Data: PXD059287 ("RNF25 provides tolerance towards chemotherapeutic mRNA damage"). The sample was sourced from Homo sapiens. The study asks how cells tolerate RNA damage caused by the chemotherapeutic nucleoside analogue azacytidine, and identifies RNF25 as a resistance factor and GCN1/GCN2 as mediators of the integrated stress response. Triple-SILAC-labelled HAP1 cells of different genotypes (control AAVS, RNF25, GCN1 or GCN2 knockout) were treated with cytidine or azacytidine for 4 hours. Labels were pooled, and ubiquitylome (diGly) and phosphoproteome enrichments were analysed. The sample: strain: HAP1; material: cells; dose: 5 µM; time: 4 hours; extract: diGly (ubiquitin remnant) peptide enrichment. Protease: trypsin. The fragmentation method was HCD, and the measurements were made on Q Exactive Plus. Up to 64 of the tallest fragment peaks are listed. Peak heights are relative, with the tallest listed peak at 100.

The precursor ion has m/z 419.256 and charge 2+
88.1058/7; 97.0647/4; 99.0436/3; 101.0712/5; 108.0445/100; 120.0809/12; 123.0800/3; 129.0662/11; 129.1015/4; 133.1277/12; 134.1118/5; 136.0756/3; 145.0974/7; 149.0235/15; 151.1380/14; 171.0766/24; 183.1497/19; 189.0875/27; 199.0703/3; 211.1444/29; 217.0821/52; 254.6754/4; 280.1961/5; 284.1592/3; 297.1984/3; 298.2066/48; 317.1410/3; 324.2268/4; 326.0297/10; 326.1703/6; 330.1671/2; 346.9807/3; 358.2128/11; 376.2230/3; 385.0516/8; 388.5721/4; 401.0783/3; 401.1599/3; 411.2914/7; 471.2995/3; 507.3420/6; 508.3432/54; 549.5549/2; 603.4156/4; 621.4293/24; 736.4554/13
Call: ESLPLFK(+4)
Match confidence: very high
Next best: none found
Modifications: a SILAC label on K7
Molecular formula: C40H60[2H]4N8O11
Calculated mass: 836.4946 Da
Backbone bonds with an ion: 5 of 6
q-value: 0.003
Protein: ATM interactor (ATMIN, O43313)
Position in protein: 364-370
Protein's organism: Homo sapiens
Precursor neutral mass: 836.497 Da
Order not fixed by the main ion series: E1-S2
Peaks accounted for: 508.3432: y(4), 217.0821: b(2), 298.2066: y(2), 211.1444: internal LP, 189.0875: a(2), 621.4293: y(5), 183.1497: internal LP-28, 151.1380: y(1), 120.0809: imm F, 133.1277: y(1)-18, 358.2128: internal PLF, 411.2914: y(3), 280.1961: y(2)-18, 134.1118: y(1)-17, 254.6754: y(4)(2+), 324.2268: internal LPL, 471.2995: internal LPLF, 199.0703: b(2)-18, 330.1671: b(3)